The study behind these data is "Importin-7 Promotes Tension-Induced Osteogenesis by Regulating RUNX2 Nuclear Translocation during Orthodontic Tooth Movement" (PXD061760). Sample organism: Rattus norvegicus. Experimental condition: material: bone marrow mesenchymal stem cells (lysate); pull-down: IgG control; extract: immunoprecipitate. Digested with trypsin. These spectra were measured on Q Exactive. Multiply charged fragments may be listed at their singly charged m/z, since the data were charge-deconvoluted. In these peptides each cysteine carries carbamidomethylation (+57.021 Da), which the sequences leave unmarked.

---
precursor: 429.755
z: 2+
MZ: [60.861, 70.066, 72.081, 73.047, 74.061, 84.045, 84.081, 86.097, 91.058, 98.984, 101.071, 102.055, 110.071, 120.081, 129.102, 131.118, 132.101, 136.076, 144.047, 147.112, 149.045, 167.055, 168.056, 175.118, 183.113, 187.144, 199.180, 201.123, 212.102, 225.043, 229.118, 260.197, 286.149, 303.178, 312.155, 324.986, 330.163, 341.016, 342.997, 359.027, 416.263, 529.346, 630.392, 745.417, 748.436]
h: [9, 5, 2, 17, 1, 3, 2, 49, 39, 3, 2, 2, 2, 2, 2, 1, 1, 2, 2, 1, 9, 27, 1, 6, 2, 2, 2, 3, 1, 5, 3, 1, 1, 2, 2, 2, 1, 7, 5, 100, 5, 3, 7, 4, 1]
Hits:
1. LN(deam)TLLQR (strong, 95%)
Molecular formula: C37H67N11O12
Matched intensity: 27%
From protein: Heterogeneous nuclear ribonucleoprotein U (Hnrnpu, Q6IMY8)
Protein positions: 526-532
Neutral mass: 857.495 Da
Residues the ladder does not order: none
Fragment matches: Imm-L/I at 86.10, y5 at 630.39, y1 at 175.12, y3 at 416.26, y6 at 745.42, b2 at 229.12, y4 at 529.35, Imm-Q-NH3 at 84.05, a2 at 201.12, Imm-Q at 101.07, y2 at 303.18, b3-H2O at 312.16, Imm-T at 74.06, b3 at 330.16, y2-NH3 at 286.15